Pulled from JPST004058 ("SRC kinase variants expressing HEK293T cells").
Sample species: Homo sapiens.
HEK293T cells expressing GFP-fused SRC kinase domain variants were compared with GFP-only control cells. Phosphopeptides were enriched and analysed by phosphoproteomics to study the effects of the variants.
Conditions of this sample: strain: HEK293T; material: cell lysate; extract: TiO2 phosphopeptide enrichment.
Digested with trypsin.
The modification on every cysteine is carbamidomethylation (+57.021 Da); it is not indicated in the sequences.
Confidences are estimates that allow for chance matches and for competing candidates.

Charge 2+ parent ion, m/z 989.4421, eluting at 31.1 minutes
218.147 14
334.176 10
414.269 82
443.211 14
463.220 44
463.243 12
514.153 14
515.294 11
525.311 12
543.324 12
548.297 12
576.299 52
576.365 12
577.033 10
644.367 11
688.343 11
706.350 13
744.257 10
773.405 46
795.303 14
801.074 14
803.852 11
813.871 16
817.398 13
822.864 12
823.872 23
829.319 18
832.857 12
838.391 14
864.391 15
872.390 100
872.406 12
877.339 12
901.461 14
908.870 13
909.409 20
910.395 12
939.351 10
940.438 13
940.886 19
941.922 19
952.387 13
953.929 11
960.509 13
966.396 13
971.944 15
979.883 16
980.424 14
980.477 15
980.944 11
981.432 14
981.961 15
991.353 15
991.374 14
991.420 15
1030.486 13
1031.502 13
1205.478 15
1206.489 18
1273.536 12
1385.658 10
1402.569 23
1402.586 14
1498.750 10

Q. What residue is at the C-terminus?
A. The residue is lysine (K).

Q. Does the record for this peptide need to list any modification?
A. Yes. Reportable: phosphorylation on Y7.

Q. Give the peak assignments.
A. 218.147 = y2, 414.269 = y4, 543.324 = y5, 644.367 = y6, 773.405 = y7, 901.461 = y8, 1030.486 = y9, 1273.536 = y10, 1402.569 = y11, 822.864 = y13(2+), 872.390 = y14(2+), 953.929 = y15(2+), 334.176 = b3, 463.220 = b4, 576.299 = b5, 1205.478 = b9, 525.311 = y5-H2O, 940.438 = p-H3PO4(2+), 980.424 = p-H2O(2+), 980.944 = p-NH3(2+), 1206.489 = b9 13C

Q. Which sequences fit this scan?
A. AYVEIEY[+79.9663]EQETEPVAK (high)

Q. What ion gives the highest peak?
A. At m/z 872.390: y14(2+), corresponding to the last 14 residues (VEIEYEQETEPVAK), charge 2+.

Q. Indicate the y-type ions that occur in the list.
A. y2, y4, y5, y6, y7, y8, y9, y10, y11, y13, y14 and y15.